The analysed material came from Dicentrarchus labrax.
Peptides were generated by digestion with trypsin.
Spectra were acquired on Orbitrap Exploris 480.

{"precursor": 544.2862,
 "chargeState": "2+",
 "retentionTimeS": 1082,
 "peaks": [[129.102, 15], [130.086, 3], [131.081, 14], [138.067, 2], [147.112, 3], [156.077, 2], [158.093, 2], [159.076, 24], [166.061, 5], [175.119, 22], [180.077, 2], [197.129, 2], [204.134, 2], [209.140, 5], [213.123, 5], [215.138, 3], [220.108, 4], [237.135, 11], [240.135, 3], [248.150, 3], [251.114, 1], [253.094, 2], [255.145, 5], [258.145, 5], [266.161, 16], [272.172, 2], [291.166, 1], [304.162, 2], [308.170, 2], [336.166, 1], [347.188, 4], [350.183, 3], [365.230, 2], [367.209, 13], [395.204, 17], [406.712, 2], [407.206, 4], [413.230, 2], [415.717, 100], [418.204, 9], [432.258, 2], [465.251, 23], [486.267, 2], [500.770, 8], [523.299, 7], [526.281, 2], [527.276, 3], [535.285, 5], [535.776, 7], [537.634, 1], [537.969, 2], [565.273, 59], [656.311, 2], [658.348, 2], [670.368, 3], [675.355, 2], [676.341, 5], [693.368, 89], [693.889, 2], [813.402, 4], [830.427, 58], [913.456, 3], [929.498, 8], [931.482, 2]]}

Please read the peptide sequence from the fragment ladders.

With a charge of 2+, the precursor at m/z 544.2862 amounts to 1086.558 Da as a neutral molecule.

Reading the y ions from the C-terminus, with water plus a proton (19.018) as the start:
y1 175.119: +156.101 = R
y2 304.162: +129.043 = E
y3 418.204: +114.042 = N
y4 565.273: +147.069 = F
y5 693.368: +128.095 = K
y6 830.427: +137.059 = H
y7 929.498: +99.071 = V
What is left from the last y ion to MH+: 158.07 = possibly A + S, or G + T (order not shown)

b series, N-terminal end first, starting from the mass of a proton (1.007):
b2 159.076: +158.069 = possibly A + S, or G + T (order not shown)
b3 258.145: +99.069 = V
b4 395.204: +137.059 = H
b5 523.299: +128.095 = K
b6 670.368: +147.069 = F
b8 913.456: +243.088 = possibly D + Q, or E + N, or G + W (order not shown)
Final b -> MH+ less water: 156.10 = R

Together the steps give (158.069 Da)VHKFNER, with each open stretch written as its mass.

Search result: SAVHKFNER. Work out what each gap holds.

158.069: SA, 158.069 by calculation
Its calculated mass is 1086.557 Da, and the precursor gives 1086.558.

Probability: 99%
Fragment annotation:
y6++: 415.717
y5: 693.368
y4: 565.273
y6: 830.427
b2: 159.076
y7++: 465.251
y1: 175.119
b4: 395.204
internal-HK: 266.161
a2: 131.081
a4: 367.209
internal-VH: 237.135
y3: 418.204
y7: 929.498
y8++: 500.770
b5: 523.299
precursor-NH3++: 535.776
b3: 258.145
precursor-H2O++: 535.285
internal-VH-CO: 209.140
y5-NH3: 676.341
y6-NH3: 813.402
y6-NH3++: 407.206
y5++: 347.188
b3-H2O: 240.135
internal-HKFN: 527.276
b8: 913.456
b6: 670.368
y6-H2O++: 406.712
y2: 304.162
y1-NH3: 158.093
internal-VHK: 365.230
internal-AVH: 308.170
internal-HKF: 413.230
y5-H2O: 675.355